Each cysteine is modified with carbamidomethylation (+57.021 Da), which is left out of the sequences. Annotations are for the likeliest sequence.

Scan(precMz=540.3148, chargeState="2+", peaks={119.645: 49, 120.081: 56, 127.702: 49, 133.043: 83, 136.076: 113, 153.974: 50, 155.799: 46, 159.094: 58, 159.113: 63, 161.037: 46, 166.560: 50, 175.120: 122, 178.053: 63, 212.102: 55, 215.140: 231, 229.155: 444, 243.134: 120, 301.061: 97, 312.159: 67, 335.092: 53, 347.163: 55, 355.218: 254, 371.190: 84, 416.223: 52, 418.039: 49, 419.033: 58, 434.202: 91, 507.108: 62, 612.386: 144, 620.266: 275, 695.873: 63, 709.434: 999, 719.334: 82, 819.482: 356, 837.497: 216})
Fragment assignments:
mz,ion
175.120,y1
612.386,y5
709.434,y6
355.218,y6^2
837.497,y7
243.134,b2
371.190,b3
215.140,a2
212.102,internal-PN
Sequences that fit:
#1 LEQPPNLLR 0.98
Chemical formula: C48H82N14O14; Calculated mass: 1078.6135 Da; Precursor mass error: +1.4 ppm; Cleavages seen: 4 of 8; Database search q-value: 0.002; From protein: Eukaryotic translation initiation factor 4 gamma 1 (EIF4G1, Q04637); Taxon: Homo sapiens; Measured neutral mass: 1078.615 Da

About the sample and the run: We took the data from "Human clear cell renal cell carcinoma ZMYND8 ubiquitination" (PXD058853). The sample analysed here came from Homo sapiens. Conditions of this sample: strain: HEK293T; material: cell lysate immunoprecipitate; genotype: overexpression of tagged ZMYND8, ubiquitin and SPOP. Proteins were subjected to digestion with trypsin. The mass spectrometer used for acquisition was LTQ Orbitrap Elite. Peaks come from MaxQuant's processed lists, in which most multiply charged fragments are given as 1+.